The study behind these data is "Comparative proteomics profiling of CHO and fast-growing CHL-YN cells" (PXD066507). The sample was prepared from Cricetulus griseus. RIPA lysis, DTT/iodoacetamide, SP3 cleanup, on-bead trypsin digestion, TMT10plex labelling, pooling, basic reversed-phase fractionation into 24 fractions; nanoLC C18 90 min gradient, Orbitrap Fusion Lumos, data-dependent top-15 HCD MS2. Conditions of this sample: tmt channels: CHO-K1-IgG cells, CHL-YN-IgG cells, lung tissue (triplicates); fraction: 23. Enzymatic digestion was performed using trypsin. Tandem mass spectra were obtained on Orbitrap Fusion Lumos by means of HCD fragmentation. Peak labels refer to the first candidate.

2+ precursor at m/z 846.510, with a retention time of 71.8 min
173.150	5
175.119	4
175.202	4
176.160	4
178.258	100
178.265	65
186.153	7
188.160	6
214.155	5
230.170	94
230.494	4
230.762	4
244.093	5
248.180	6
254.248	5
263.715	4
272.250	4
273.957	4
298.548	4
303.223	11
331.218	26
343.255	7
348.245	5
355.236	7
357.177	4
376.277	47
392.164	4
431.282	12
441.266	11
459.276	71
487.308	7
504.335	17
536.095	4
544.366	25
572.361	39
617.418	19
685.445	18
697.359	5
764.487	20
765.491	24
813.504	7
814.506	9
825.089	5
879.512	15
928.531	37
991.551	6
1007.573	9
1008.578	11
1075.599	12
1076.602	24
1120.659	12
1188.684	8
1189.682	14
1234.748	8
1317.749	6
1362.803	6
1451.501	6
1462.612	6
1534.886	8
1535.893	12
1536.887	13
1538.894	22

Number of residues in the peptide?
The peptide is 10 residues long.

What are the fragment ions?
y1 +K[TMT6plex] 376.277; y2 +Q 504.335; y3 +L 617.418; y4 +F 764.487; y5 +D 879.512; y6 +Q 1007.573; y7 +I 1120.659; b1 +[TMT6plex]-T 331.218; b2 +Q 459.276; b3 +I 572.361; b4 +I 685.445; b5 +Q 813.504; b6 +D 928.531; b7 +F 1075.599; b8 +L 1188.684; y2-NH3 487.308; b2-H2O 441.266; a1 303.223; a2 431.282; a3 544.366; QD internal 244.093; QII internal 355.236; IQD internal 357.177; whole tag 230.170; y6 13C 1008.578

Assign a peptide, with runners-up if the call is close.
[TMT6plex]-TQIIQDFLQK[TMT6plex] - confident

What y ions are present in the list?
y1, y2, y3, y4, y5, y6 and y7.

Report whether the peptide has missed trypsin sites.
There are none.

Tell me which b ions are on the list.
b1, b2, b3, b4, b5, b6, b7 and b8.